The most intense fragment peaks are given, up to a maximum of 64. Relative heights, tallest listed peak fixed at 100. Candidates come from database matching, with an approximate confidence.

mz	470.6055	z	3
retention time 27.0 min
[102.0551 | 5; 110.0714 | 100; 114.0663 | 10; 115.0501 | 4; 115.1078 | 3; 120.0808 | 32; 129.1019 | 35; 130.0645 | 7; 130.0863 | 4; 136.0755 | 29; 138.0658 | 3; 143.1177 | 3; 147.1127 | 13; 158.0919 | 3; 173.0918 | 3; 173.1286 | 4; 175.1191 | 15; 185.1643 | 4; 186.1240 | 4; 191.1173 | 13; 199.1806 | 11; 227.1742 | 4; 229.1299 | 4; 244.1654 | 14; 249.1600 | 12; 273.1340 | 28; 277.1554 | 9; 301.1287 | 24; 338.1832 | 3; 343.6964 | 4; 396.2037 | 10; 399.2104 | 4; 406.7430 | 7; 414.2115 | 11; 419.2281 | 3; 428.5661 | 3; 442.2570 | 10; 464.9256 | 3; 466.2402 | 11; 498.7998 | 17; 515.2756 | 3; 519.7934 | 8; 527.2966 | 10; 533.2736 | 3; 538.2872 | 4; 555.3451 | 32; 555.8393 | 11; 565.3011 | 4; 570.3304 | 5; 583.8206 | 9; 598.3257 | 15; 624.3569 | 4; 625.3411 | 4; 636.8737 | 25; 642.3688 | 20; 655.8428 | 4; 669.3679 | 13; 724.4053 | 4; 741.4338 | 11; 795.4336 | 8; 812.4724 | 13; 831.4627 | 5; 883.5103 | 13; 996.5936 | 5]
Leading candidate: HYLLAAVNRQPK
Estimated confidence: 99%
Not ruled out: -
Modifications: none; Monoisotopic mass: 1408.7939 Da; Mass error: +0.5 ppm; Explained intensity: 71%; Protein: Tetratricopeptide repeat protein 9C (TTC9C, Q8N5M4); Measured neutral mass: 1408.795 Da; Order not shown by the fragments: N8-R9
What each peak is:
m/z 147.1127: y1
m/z 244.1654: y2
m/z 642.3688: y5
m/z 741.4338: y6
m/z 812.4724: y7
m/z 406.7430: y7++
m/z 883.5103: y8
m/z 442.2570: y8++
m/z 996.5936: y9
m/z 498.7998: y9++
m/z 555.3451: y10++
m/z 636.8737: y11++
m/z 301.1287: b2
m/z 414.2115: b3
m/z 527.2966: b4
m/z 669.3679: b6
m/z 519.7934: b9++
m/z 583.8206: b10++
m/z 129.1019: y1-H2O
m/z 130.0863: y1-NH3
m/z 625.3411: y5-NH3
m/z 724.4053: y6-NH3
m/z 396.2037: b3-H2O
m/z 273.1340: a2
m/z 464.9256: parent-NH3+++
m/z 199.1806: internal LL-CO
m/z 227.1742: internal LL
m/z 249.1600: internal YL-CO
m/z 277.1554: internal YL
m/z 399.2104: internal NRQ
m/z 110.0714: imm. H
m/z 136.0755: imm. Y

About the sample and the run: The biological material was derived from Homo sapiens. Experimental condition: extract: K-GG peptide immunoprecipitation; dose: 1 mg protein input. Cleaved with trypsin. Peptide fragmentation: HCD.